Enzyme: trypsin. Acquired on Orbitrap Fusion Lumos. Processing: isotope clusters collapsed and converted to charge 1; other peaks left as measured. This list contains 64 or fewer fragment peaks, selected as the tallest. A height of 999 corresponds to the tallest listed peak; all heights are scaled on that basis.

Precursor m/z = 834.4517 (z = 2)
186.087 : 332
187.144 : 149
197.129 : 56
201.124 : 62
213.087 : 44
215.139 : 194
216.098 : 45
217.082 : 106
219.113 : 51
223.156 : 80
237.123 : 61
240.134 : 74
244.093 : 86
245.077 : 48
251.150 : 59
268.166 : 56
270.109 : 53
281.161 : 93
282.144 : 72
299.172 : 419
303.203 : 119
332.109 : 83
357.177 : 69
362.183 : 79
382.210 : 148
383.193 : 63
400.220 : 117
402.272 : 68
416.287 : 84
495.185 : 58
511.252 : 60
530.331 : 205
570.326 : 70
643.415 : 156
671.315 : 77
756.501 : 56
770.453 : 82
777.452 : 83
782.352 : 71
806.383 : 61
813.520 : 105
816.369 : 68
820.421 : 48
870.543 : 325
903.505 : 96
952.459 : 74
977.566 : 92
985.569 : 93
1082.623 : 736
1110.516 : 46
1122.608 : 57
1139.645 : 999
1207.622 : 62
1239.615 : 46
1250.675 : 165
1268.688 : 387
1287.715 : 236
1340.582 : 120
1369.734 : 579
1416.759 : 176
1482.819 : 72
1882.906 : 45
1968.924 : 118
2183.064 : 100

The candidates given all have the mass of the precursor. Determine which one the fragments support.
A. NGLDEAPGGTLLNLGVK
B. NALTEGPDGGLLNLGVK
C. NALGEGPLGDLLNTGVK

B, namely NALTEGPDGGLLNLGVK. b and y ions matched in the spectrum: 5 for A, 17 for B and 5 for C.

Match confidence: 99%
Fragment matches:
186.087 b2
187.144 int LT-28
197.129 int LT-18
213.087 int PD
215.139 int LT
270.109 int GPD
281.161 b3-18
282.144 b3-17
299.172 b3
303.203 y3
382.210 b4-18
383.193 b4-17
400.220 b4
416.287 y4
511.252 b5-18
530.331 y5
570.326 y12^2
643.415 y6
756.501 y7
813.520 y8
870.543 y9
985.569 y10
1082.623 y11
1122.608 y12-17
1139.645 y12
1250.675 y13-18
1268.688 y13
1369.734 y14
1482.819 y15